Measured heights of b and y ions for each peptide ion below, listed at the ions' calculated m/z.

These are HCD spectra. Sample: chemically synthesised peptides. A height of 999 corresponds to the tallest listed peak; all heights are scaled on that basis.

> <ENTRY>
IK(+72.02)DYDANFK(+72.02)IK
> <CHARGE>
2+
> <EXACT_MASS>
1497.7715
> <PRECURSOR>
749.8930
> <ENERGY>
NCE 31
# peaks
(147.113,999) (y1)
(260.197,110) (y2)
(314.207,695) (b2)
(361.216,14) (y5^2+)
(429.234,361) (b3)
(454.248,214) (y7^2+)
(460.313,141) (y3)
(607.381,153) (y4)
(676.840,11) (b10^2+)
(721.424,289) (y5)
(778.362,72) (b6)
(792.461,270) (y6)
(907.488,514) (y7)
(1039.473,43) (b8)
(1070.552,209) (y8)
(1185.579,574) (y9)
(1385.695,10) (y10)
END

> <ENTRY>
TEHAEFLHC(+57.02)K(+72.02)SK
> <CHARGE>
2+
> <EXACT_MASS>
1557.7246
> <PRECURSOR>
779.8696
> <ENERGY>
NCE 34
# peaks
(147.113,329) (y1)
(234.145,347) (y2)
(368.156,999) (b3)
(434.261,301) (y3)
(439.194,423) (b4)
(568.236,381) (b5)
(715.305,205) (b6)
(828.389,186) (b7)
END

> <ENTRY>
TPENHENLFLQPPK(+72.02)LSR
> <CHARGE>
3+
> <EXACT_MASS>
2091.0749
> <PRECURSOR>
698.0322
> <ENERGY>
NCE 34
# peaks
(175.119,114) (y1)
(199.108,33) (b2)
(262.151,33) (y2)
(336.706,73) (y5^2+)
(375.235,38) (y3)
(385.232,310) (y6^2+)
(411.672,113) (b7^2+)
(468.215,102) (b8^2+)
(541.749,34) (b9^2+)
(575.351,24) (y4)
(579.252,21) (b5)
(598.291,26) (b10^2+)
(672.404,218) (y5)
(708.295,38) (b6)
(769.457,999) (y6)
(822.338,91) (b7)
(897.515,140) (y7)
(935.422,172) (b8)
(1010.599,93) (y8)
(1082.490,144) (b9)
(1157.668,21) (y9)
(1195.574,69) (b10)
(1323.633,30) (b11)
END

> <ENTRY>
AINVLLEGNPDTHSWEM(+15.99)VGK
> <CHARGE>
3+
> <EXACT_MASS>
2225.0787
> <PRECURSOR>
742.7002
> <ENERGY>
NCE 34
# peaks
(147.113,506) (y1)
(185.128,507) (b2)
(204.134,349) (y2)
(299.171,999) (b3)
(303.203,193) (y3)
(398.240,485) (b4)
(450.238,112) (y4)
(511.324,145) (b5)
(579.281,81) (y5)
(651.793,235) (y11^2+)
(737.325,294) (y13^2+)
(801.846,148) (y14^2+)
(852.392,92) (y7)
(858.388,175) (y15^2+)
(914.930,114) (y16^2+)
(989.451,154) (y8)
(1090.499,123) (y9)
(1302.578,393) (y11)
(1473.643,97) (y13)
END

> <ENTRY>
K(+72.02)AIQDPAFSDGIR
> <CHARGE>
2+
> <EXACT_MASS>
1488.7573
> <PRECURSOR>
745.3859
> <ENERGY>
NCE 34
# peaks
(175.119,103) (y1)
(272.160,404) (b2)
(345.224,294) (y3)
(385.245,334) (b3)
(431.725,16) (y8^2+)
(460.251,17) (y4)
(513.303,22) (b4)
(547.283,66) (y5)
(628.330,30) (b5)
(694.352,47) (y6)
(765.389,32) (y7)
(862.442,999) (y8)
(943.488,9) (b8)
(977.469,207) (y9)
(1105.527,192) (y10)
(1218.611,184) (y11)
(1289.648,80) (y12)
END